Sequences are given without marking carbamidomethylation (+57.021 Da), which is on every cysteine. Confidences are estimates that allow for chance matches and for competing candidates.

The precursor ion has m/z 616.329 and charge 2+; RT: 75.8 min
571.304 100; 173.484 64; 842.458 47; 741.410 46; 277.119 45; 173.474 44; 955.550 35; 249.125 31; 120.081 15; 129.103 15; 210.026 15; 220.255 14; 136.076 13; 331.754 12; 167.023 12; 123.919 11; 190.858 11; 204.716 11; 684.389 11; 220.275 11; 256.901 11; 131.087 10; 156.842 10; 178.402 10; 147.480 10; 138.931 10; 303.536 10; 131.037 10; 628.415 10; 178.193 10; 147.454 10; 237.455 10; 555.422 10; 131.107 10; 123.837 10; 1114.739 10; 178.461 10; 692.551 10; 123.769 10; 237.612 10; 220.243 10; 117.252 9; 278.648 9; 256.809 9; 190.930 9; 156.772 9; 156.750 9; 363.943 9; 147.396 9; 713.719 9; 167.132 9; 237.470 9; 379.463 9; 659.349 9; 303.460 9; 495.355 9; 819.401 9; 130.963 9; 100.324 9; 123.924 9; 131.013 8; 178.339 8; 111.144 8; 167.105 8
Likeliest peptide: FELTGIPPAMR (confidence 0.99)
Molecular formula: C56H90N14O15S
Intensity explained: 34%
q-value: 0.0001
Species: Nitratidesulfovibrio vulgaris
Residues the ladder does not order: F1-E2, P7-R11
Peak labels:
120.081  imm F
249.125  a2
277.119  b2
571.304  y5
684.389  y6
741.410  y7
842.458  y8
955.550  y9

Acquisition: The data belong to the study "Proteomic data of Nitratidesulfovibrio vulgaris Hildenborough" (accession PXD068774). The sample was sourced from Nitratidesulfovibrio vulgaris str. Hildenborough. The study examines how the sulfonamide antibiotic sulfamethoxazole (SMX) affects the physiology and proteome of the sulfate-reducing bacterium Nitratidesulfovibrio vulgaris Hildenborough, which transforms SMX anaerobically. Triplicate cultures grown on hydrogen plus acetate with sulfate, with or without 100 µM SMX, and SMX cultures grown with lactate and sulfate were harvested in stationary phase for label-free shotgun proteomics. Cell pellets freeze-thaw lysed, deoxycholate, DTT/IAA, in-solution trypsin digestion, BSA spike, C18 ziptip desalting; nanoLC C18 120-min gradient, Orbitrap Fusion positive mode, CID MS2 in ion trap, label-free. Sample conditions: strain: Hildenborough DSM 644; material: whole cell pellet; treatment: no sulfamethoxazole; dose: 0 µM; medium: hydrogen, acetate, sulfate; time: day 31, late stationary phase; extract: tryptic digest of crude extract. Digestion: trypsin. Run on Orbitrap Fusion, fragmented with HCD.